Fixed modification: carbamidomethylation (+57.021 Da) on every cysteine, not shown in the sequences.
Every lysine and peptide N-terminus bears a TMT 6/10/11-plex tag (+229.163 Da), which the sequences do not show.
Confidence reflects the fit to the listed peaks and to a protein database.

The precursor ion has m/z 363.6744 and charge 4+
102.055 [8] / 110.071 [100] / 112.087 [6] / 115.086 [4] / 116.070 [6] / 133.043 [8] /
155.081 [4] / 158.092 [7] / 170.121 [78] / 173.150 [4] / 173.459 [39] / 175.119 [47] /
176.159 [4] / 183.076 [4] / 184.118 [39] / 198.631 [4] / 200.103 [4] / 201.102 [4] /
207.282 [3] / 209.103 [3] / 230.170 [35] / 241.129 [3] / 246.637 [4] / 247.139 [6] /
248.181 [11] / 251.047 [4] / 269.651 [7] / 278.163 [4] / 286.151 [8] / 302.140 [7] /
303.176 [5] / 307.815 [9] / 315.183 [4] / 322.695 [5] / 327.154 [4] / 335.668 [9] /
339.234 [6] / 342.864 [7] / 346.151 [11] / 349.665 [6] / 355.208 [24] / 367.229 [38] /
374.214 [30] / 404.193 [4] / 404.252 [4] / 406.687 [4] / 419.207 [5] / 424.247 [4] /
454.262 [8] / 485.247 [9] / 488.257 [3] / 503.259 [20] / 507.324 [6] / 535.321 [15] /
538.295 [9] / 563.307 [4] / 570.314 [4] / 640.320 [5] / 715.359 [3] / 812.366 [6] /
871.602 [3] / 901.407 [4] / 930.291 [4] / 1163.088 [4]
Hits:
1) HGNCNHEAQR (prob. 0.99)
Formula: C54[13C]4H91N22[15N]O19S
Precursor mass error: -0.1 ppm
Share of listed intensity explained: 55%
Protein match: WAP four-disulfide core domain protein 8 (WFDC8, Q8IUA0)
Position in protein: 101-110
Species: Homo sapiens
Precursor neutral mass: 1450.668 Da
Order not fixed by the main ion series: none
Ions assigned:
imm(E)	102.055
imm(H)	110.071
imm(R-17)	112.087
imm(C(cam))	133.043
y1-17	158.092
y1	175.119
b1^2	184.118
AQ internal	200.103
intact tag	230.170
b3^2	269.651
y2-17	286.151
y2	303.176
a1	339.234
b4^2	349.665
b1	367.229
y3	374.214
b5^2	406.687
b2	424.247
y4-18	485.247
y4	503.259
b3	538.295
y5	640.320
b5	812.366

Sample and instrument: Taxon: Homo sapiens. Recorded for this sample: material: sperm from semen; clinical group: normal. Digested with trypsin. Instrument = Orbitrap Fusion; fragmentation = HCD.